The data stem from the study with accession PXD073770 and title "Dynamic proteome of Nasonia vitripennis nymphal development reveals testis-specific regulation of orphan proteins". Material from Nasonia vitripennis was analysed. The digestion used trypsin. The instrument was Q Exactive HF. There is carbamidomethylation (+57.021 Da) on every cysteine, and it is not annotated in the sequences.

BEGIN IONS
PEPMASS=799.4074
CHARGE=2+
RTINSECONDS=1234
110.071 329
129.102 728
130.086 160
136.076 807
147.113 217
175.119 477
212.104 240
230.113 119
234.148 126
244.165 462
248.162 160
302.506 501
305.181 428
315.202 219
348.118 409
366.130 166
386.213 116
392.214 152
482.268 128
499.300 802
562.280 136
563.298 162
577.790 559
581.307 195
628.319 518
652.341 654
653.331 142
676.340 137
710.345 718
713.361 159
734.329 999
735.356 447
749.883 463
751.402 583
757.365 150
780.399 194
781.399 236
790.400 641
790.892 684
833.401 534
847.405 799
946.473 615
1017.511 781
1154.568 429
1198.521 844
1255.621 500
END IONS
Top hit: ATGITHAVHGNFSGTK - secure
Modifications: none
Formula: C69H108N22O22
Precursor error: -0.4 ppm
Matched intensity: 57%
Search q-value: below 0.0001
Source protein: Splicing factor 3B subunit 3 (A0A7M6URF9)
Organism: Nasonia vitripennis
Marked peaks:
m/z 110.07: imm(H)
m/z 129.10: y1-18
m/z 130.09: y1-17
m/z 147.11: y1
m/z 212.10: b3-18
m/z 230.11: b3
m/z 248.16: y2
m/z 305.18: y3
m/z 392.21: y4
m/z 563.30: b6-18
m/z 577.79: y11^2+
m/z 581.31: b6
m/z 628.32: y12^2+
m/z 652.34: b7
m/z 653.33: y6
m/z 676.34: y13-17^2+
m/z 710.35: y7
m/z 713.36: y14^2+
m/z 751.40: b8
m/z 790.40: precursor-18^2+
m/z 790.89: precursor-17^2+
m/z 847.41: y8
m/z 946.47: y9
m/z 1017.51: y10
m/z 1154.57: y11
m/z 1255.62: y12